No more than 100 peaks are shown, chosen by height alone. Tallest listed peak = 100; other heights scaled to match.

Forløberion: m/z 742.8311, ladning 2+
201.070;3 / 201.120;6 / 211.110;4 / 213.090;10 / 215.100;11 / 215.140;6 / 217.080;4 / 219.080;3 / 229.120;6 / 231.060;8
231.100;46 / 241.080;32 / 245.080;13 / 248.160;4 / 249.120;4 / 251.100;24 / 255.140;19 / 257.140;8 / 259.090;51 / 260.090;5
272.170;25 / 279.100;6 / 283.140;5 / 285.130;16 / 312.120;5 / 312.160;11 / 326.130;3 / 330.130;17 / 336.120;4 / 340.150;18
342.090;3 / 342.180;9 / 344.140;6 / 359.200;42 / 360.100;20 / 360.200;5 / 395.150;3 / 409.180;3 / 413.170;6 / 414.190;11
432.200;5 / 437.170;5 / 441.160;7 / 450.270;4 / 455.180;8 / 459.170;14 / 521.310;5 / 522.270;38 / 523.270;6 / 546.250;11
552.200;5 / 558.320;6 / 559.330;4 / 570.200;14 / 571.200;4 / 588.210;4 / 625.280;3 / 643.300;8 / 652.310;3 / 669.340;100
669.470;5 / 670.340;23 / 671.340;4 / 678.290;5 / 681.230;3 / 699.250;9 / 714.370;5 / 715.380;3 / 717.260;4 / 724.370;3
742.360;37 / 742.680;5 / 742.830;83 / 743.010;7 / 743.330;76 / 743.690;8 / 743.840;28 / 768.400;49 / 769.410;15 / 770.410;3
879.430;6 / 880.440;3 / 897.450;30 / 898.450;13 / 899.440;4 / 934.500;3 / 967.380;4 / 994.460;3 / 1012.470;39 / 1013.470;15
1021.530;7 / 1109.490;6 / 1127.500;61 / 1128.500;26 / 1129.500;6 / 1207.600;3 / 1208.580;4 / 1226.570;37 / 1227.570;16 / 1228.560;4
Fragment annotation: y_2 +PR (272.170), y_3 +S (359.200), y_4 +Y (522.270), y_5 +F (669.340), y_6 +V (768.400), y_7 +E (897.450), y_8 +D (1012.470), y_9 +D (1127.500), y_10 +V (1226.570), b_2 +EE (259.090), b_5 +VDD (588.210), b_6 +E (717.260), y_2-17 (255.140), y_3-17 (342.180), y_5-17 (652.310), y_7-18 (879.430), y_8-18 (994.460), y_9-18 (1109.490), y_10-18 (1208.580), b_2-18 (241.080), b_3-18 (340.150), b_4-18 (455.180), b_5-18 (570.200), b_6-18 (699.250), a_2 (231.100), parent(2+) (742.830), internal VD (215.100), internal EV (229.120), internal DD (231.060), internal YS (251.100), internal VDD (330.130), internal DDE-18 (342.090), internal DDE (360.100), internal EVDD (459.170), y_3 iso1 (360.200), y_4 iso1 (523.270), b_5-18 iso1 (571.200), y_5 iso1 (670.340), y_5 iso2 (671.340), parent(2+) iso1 (743.330), y_6 iso1 (769.410), y_6 iso2 (770.410), y_7-18 iso1 (880.440), y_7 iso1 (898.450), y_8 iso1 (1013.470), y_9 iso1 (1128.500), y_9 iso2 (1129.500), y_10 iso1 (1227.570)
ID: EEVDDEVFYSPR, probability 0.99
PTMs: none; Error: +0.6 ppm; Share of listed intensity explained: 75%; Bonds covered: 9 of 11; Protein's organism: Rattus norvegicus; Observed mass: 1483.648 Da; Peptide ends: one end was not made by the enzyme; Residues whose order the peaks leave open: P11-R12

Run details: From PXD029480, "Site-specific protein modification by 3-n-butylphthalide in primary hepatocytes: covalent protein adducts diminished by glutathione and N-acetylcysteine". In terms of species, the sample is from Rattus norvegicus. The study compares the hepatotoxicity of 3-n-butylphthalide and its major metabolites in primary human and rat hepatocytes, and maps covalent protein adducts formed by the reactive metabolite 3-OH-NBP. It also tests whether glutathione or N-acetylcysteine reduces these adducts. The single deposited run appears to be a control sample from rat hepatocytes. Proteolysis was carried out with trypsin. The experiment used Q Exactive HF-X as its mass spectrometer.